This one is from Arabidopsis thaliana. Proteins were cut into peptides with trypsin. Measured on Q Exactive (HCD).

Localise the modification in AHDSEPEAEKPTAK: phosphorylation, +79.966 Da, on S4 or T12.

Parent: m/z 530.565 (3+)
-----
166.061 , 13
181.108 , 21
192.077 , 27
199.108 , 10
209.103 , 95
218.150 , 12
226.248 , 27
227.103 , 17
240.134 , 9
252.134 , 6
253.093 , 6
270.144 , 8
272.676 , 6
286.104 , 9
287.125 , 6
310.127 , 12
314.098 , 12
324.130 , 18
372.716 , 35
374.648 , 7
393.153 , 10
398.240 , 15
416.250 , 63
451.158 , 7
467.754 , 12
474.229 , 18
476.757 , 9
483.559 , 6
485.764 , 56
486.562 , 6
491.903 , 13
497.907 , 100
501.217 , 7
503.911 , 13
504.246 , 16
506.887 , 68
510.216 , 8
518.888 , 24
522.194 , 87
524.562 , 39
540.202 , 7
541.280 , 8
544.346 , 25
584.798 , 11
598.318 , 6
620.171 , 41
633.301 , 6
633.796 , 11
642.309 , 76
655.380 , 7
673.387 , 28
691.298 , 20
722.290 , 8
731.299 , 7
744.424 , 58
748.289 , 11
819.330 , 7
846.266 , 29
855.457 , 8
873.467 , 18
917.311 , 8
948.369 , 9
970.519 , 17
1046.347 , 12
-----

S4 fits y4 at 416.250, y9(2+) at 485.764 and y7 at 744.424; the alternative, T12, fails to. The answer is S4, corresponding to AHDS(ph)EPEAEKPTAK.

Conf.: 99%
Peak assignments: 218.15 [y2 +AK], 416.25 [y4 +PT], 544.35 [y5 +K], 272.68 [y5(2+)], 673.39 [y6 +E], 744.42 [y7 +A], 372.72 [y7(2+)], 873.47 [y8 +E], 970.52 [y9 +P], 485.76 [y9(2+)], 691.30 [y12(2+) +DS(ph)E], 506.89 [y13(3+) +H], 209.10 [b2 +AH], 324.13 [b3 +D], 620.17 [b5 +S(ph)E], 846.27 [b7 +PE], 917.31 [b8 +A], 1046.35 [b9 +E], 722.29 [b13(2+)], 398.24 [y4-H2O], 655.38 [y6-H2O], 855.46 [y8-H2O], 476.76 [y9-H2O(2+)], 541.28 [y10-H2O(2+)], 584.80 [y11-H3PO4(2+)], 642.31 [y12-H3PO4(2+)], 393.15 [b4-H3PO4], 522.19 [b5-H3PO4], 310.13 [b6-H3PO4(2+)], 748.29 [b7-H3PO4], 374.65 [b7-H3PO4(2+)], 819.33 [b8-H3PO4], 948.37 [b9-H3PO4], 181.11 [a2], 497.91 [parent-H3PO4(3+)], 524.56 [parent-H2O(3+)], 199.11 [int(PT)], 227.10 [int(EP)], 252.13 [int(PTA-H2O)], 253.09 [int(HD)], 270.14 [int(PTA)]